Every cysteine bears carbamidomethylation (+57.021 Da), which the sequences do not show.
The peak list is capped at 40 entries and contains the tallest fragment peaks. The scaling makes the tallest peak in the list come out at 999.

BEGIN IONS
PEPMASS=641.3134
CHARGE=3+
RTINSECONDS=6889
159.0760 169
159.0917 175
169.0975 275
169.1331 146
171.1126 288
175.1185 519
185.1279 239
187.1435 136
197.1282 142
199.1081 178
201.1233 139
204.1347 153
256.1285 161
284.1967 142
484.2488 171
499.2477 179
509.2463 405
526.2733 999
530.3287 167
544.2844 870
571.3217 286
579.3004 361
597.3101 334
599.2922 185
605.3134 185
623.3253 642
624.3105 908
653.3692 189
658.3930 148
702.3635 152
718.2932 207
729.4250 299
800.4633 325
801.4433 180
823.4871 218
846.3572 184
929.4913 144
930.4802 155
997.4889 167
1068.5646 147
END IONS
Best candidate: APFCGANAGFEAAQLLER
Confidence: high
Calculated monoisotopic mass: 1920.9152 Da | Precursor error: +1.6 ppm | Bonds covered: 9 of 17 | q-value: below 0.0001 | Protein match: DUF484 family protein (Rmet_0056, Q1LSD4) | Taxon: Cupriavidus metallidurans | Precursor neutral mass: 1920.918 Da | Order not shown by the fragments: A1-P2, F3-N7, A8-G9, L15-E17
Marked peaks:
175.1185 y1
530.3287 y4
658.3930 y5
729.4250 y6
800.4633 y7
929.4913 y8
169.0975 b2
718.2932 b7
846.3572 b9

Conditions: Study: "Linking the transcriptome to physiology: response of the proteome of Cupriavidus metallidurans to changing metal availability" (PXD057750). Sample from Cupriavidus metallidurans CH34. Protease: trypsin. For these measurements the instrument was Orbitrap Exploris 480 and fragmentation was done by HCD.